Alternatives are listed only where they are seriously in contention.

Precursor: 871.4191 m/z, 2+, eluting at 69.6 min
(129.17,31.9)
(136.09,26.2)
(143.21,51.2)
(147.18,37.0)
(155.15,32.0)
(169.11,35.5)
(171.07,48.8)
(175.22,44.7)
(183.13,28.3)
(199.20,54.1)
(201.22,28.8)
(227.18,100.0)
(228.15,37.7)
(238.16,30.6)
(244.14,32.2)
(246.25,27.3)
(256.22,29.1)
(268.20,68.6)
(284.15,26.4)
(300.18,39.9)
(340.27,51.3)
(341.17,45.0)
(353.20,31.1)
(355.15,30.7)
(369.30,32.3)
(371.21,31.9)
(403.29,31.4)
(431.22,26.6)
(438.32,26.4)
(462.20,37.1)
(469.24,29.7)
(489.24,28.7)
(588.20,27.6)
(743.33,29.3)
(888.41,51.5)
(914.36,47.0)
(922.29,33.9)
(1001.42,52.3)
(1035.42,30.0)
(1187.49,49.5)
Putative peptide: LPGLYYIETDDTGER
Certainty: very likely
Chemical formula: C77H116N18O28
Calculated mass: 1740.8206 Da
Share of listed intensity explained: 18%
Backbone bonds with an ion: 5 of 14
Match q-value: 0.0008
Precursor neutral mass: 1740.824 Da
Order not fixed by the main ion series: L1-G3, L4-Y6, E8-D11, T12-E14
Peak assignments:
* 136.09 = Y immonium
* 175.22 = y(1)
* 183.13 = a(2)
* 268.20 = b(3)
* 462.20 = y(4)
* 922.29 = y(8)
* 1035.42 = y(9)

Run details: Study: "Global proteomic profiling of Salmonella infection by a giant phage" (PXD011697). The sample under study is from Salmonella phage SPN3US. Experimental condition: material: cells; medium: M9CA medium with glucose. Protease: trypsin. Spectra from Orbitrap Fusion Lumos. MS2 resolution: low (0.5 m/z tolerance).